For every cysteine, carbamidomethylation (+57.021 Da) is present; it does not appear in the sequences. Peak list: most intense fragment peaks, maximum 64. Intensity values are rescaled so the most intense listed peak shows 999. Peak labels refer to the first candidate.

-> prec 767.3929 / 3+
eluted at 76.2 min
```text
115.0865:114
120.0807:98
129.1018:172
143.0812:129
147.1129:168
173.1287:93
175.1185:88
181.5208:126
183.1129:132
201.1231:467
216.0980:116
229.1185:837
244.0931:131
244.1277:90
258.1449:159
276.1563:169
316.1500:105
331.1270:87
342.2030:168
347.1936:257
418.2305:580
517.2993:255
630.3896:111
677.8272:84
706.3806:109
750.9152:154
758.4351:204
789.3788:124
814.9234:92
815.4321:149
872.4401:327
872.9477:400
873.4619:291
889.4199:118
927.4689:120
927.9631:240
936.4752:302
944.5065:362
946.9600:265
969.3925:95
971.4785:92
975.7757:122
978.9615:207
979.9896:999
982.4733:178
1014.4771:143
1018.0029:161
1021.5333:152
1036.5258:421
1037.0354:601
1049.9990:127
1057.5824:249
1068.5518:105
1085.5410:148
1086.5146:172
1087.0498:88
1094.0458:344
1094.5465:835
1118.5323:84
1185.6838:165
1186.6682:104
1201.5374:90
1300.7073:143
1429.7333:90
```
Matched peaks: y1+ = 147.1129, y2+ = 276.1563, y3+ = 347.1936, y4+ = 418.2305, y5+ = 517.2993, y6+ = 630.3896, y7+ = 758.4351, y8+ = 873.4619, y9+ = 944.5065, y10+ = 1057.5824, y11+ = 1185.6838, y12+ = 1300.7073, y15++ = 814.9234, y16++ = 872.4401, y17++ = 936.4752, y18++ = 979.9896, y19++ = 1036.5258, y20++ = 1094.0458, b2+ = 229.1185, b3+ = 342.2030, y1-H2O+ = 129.1018, y2-H2O+ = 258.1449, y9-NH3+ = 927.4689, y13-NH3++ = 706.3806, y17-NH3++ = 927.9631, y18-NH3++ = 971.4785, y20-NH3++ = 1085.5410, a2+ = 201.1231, int(AA-CO) = 115.0865, int(AA) = 143.0812, int(SQ) = 216.0980, int(QD) = 244.0931, int(DK) = 244.1277, int(DLS) = 316.1500, int(SQD) = 331.1270, y15++ isotope = 815.4321, y16++ isotope = 872.9477, y19++ isotope = 1037.0354, y20++ isotope = 1094.5465
Top hit: IDLSQDEAQDKLADQLVAAEK (0.99)
Chemical formula: C97H162N26O38 | Monoisotopic mass: 2299.1543 Da | Intensity explained: 77% | Backbone bonds with an ion: 18 of 20 | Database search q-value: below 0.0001 | Source protein: Uncharacterized protein (TGME49_257300, S8GBP5) | Protein positions: 487-507 | Taxon: Toxoplasma gondii | Precursor neutral mass: 2299.157 Da

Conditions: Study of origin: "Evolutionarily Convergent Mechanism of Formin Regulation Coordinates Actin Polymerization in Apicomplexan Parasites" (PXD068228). organism=Toxoplasma gondii ME49. Conditions of this sample: strain: ME49; extract: in-gel tryptic digest. Proteins were digested with trypsin. Measured on Orbitrap Eclipse.